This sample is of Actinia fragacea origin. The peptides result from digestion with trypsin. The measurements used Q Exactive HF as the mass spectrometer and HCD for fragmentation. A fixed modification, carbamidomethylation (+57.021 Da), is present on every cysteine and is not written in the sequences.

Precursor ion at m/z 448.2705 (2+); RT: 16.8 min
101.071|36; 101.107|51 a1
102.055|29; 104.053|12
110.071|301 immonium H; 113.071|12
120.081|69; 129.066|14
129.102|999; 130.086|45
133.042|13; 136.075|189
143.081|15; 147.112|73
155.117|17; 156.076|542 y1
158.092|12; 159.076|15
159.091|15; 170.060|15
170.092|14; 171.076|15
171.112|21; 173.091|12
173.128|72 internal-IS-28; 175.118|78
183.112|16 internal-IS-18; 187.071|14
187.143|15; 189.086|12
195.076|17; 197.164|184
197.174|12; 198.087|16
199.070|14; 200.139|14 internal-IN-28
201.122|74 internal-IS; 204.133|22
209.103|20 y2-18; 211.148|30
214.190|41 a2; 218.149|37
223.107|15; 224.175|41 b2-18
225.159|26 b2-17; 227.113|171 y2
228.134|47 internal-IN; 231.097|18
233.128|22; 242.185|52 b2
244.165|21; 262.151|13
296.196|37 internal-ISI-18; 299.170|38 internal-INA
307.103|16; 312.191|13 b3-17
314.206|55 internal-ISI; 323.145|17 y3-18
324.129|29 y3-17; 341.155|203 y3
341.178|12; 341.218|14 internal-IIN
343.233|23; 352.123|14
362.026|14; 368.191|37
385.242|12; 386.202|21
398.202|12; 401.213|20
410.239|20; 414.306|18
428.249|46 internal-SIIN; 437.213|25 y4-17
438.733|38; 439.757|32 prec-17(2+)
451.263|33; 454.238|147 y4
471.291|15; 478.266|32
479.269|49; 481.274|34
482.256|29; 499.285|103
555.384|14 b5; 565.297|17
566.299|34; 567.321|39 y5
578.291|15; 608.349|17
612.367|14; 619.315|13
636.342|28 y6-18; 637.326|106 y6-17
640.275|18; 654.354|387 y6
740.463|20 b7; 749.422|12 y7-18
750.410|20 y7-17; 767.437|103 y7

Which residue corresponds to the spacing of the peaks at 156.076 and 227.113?
Peak-to-peak difference 71.037; matches alanine (A), residue mass 71.037.

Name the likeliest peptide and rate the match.
KISIINAH
Reliability: 99%
Alternative assignments: -

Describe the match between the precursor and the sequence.
By calculation the m/z is 448.2716, which means an error of -2.5 ppm.

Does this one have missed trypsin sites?
Yes; the enzyme missed 1, after K1.